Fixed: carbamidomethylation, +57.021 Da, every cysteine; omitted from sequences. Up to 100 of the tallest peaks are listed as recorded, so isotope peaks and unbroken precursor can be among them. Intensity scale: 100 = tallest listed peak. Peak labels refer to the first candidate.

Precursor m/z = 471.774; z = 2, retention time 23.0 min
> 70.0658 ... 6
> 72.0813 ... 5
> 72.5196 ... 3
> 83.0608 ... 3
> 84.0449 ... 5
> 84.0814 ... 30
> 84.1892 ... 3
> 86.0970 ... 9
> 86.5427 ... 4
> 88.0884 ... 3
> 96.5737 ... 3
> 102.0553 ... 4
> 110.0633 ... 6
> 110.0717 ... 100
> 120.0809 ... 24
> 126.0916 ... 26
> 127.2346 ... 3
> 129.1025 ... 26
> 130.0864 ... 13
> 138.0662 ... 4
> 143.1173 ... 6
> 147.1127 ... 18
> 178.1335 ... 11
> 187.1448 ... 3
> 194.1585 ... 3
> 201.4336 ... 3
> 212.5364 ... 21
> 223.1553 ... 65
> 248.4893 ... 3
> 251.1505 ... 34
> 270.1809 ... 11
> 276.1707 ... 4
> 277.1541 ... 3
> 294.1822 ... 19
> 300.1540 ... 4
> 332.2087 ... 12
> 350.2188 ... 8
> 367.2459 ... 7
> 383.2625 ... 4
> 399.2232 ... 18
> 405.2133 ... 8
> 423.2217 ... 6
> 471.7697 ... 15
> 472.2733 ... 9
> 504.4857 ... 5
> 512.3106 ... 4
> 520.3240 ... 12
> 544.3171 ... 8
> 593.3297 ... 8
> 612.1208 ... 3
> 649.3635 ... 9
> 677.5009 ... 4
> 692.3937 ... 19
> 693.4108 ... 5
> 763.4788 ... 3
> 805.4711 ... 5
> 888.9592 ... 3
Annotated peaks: 147.11 y1 +K, 294.18 y2 +F, 423.22 y3 +E, 593.33 y4 +K[+42.0106], 692.39 y5 +V, 805.47 y6 +I, 251.15 b2 +HI, 350.22 b3 +V, 520.32 b4 +K[+42.0106], 649.36 b5 +E, 129.10 y1-H2O, 130.09 y1-NH3, 276.17 y2-H2O, 277.15 y2-NH3, 405.21 y3-H2O, 332.21 b3-H2O, 223.16 a2, 270.18 internal VK[+42.0106], 300.15 internal K[+42.0106]E, 383.26 internal IVK[+42.0106], 399.22 internal VK[+42.0106]E, 512.31 internal IVK[+42.0106]E, 72.08 immonium V, 84.04 immonium E-H2O, 84.08 immonium K-NH3, 86.10 immonium L/I, 102.06 immonium E, 110.07 immonium H, 120.08 immonium F, 126.09 immonium K(ac)-NH3, 143.12 immonium K(ac)
Possible sequences:
1. HIVK[+42.0106]EFK [0.99]
Formula: C45H71N11O11
Monoisotopic mass: 941.5335 Da
Intensity explained: 78%
Cleavages seen: 6 of 6
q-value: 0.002
Protein: Stress-70 protein, mitochondrial (Hspa9, P38647)
Organism: Mus musculus
Observed mass: 941.533 Da

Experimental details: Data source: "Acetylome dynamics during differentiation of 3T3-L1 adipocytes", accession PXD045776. The sample under study is from Mus musculus. Sample details: strain: 3T3-L1; material: differentiating adipocyte cells; extract: acetyl-lysine peptide immunoaffinity enrichment. The protease used was trypsin. The mass spectrometer was Q Exactive HF.